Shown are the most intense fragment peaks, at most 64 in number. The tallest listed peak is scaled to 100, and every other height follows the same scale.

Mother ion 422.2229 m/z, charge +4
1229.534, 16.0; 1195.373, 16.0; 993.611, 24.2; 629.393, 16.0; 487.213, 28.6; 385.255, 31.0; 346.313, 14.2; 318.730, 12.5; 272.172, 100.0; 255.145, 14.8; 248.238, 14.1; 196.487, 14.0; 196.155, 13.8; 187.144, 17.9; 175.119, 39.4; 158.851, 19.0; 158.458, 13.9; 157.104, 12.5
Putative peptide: KGDGEIEGLTDSVLPR, 90%
Modified residues: none; Molecular formula: C71H120N20O27; Share of listed intensity explained: 51%; Bonds covered: 4 of 15; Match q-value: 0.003; Taxon: Caenorhabditis elegans; Neutral mass: 1684.862 Da; Order not shown by the fragments: K1-E5, I6-V13
Labelled peaks:
175.119  y1
255.145  y2-NH3
272.172  y2
385.255  y3
487.213  b5

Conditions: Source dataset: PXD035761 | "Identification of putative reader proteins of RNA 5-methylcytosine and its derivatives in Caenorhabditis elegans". The material is from Caenorhabditis elegans. The sample: material: whole worm lysate, RNA bait pulldown; time: gravid adult; medium: NGM plates with E. coli HB101. Peptides were produced with trypsin as the protease. Instrument: Q Exactive. Fragments with a clear isotope pattern were recalculated as singly charged ions.